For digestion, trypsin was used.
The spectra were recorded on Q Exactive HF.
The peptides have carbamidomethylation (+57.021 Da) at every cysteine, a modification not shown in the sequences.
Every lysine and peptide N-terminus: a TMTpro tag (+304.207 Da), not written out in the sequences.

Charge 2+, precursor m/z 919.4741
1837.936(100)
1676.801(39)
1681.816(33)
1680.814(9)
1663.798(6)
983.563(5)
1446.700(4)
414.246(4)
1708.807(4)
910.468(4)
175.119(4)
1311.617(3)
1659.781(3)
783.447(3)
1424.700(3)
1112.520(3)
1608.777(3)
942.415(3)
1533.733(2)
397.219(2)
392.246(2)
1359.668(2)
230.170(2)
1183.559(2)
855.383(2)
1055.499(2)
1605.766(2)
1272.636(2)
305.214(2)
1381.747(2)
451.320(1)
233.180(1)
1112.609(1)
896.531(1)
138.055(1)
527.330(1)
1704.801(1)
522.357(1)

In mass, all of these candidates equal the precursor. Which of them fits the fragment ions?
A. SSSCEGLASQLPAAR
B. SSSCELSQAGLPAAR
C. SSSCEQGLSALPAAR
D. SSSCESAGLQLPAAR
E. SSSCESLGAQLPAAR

Selected: E, SSSCESLGAQLPAAR. The counts of b and y ions that match are 14 for A, 16 for B, 13 for C, 16 for D and 18 for E.

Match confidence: very strong, 99%
Fragment annotation:
175.119: y(1)
305.214: whole tag
392.246: b(1)
397.219: y(4)-NH3
414.246: y(4)
527.330: y(5)
783.447: y(8)
855.383: b(5)
896.531: y(9)
910.468: parent-H2O 2+
942.415: b(6)
983.563: y(10)
1055.499: b(7)
1112.520: b(8)
1112.609: y(11)
1183.559: b(9)
1272.636: y(12)
1311.617: b(10)
1359.668: y(13)
1424.700: b(11)
1446.700: y(14)
1837.936: parent